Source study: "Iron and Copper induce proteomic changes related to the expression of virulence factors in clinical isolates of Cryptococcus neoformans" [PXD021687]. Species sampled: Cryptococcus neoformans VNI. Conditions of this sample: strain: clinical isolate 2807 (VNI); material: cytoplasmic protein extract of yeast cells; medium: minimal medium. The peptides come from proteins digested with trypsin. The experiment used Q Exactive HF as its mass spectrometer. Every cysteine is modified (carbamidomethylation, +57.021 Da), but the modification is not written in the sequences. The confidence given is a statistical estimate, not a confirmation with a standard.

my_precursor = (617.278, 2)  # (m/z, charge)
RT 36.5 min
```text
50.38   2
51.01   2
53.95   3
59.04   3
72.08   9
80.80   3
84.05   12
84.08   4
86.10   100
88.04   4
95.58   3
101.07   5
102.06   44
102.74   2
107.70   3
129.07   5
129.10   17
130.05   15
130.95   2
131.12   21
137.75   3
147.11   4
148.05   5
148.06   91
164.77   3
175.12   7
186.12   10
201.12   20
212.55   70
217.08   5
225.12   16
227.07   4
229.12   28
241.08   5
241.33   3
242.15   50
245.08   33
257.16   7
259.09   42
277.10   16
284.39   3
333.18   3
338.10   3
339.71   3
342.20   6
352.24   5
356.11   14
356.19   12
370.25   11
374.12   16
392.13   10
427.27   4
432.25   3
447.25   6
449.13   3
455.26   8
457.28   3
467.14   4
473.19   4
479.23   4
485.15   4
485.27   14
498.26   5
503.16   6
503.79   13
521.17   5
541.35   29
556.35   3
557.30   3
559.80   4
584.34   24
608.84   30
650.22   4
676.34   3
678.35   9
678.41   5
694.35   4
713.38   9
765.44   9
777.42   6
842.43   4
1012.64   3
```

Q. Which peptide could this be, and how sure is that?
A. AGKLDVEEDEE
P(correct): 0.99

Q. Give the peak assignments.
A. 86.10 -> imm L/I, 148.06 -> y1, 102.06 -> imm E, 259.09 -> y2-18, 245.08 -> int(ED), 584.34 -> b6, 374.12 -> y3-18, 277.10 -> y2, 130.05 -> y1-18, 485.27 -> b5, 84.05 -> imm E-18, 370.25 -> b4, 392.13 -> y3, 186.12 -> int(GK), 72.08 -> imm V, 713.38 -> b7, 257.16 -> b3, 503.16 -> y4-18, 101.07 -> a2, 352.24 -> b4-18, 217.08 -> int(ED-28), 129.07 -> b2, 521.17 -> y4, 227.07 -> int(ED-18), 650.22 -> y5, 842.43 -> b8, 84.08 -> imm K-17, 473.19 -> int(DVEE), 479.23 -> b9(2+), 88.04 -> imm D, 556.35 -> a6
Another precursor seems to contribute: EVIQSHPGLVR, charge 2, m/z 617.85; its peaks: 175.12 -> y1, 229.12 -> b2, 342.20 -> b3, 541.35 -> y5, 557.30 -> b5, 678.41 -> y6, 694.35 -> b6, 765.44 -> y7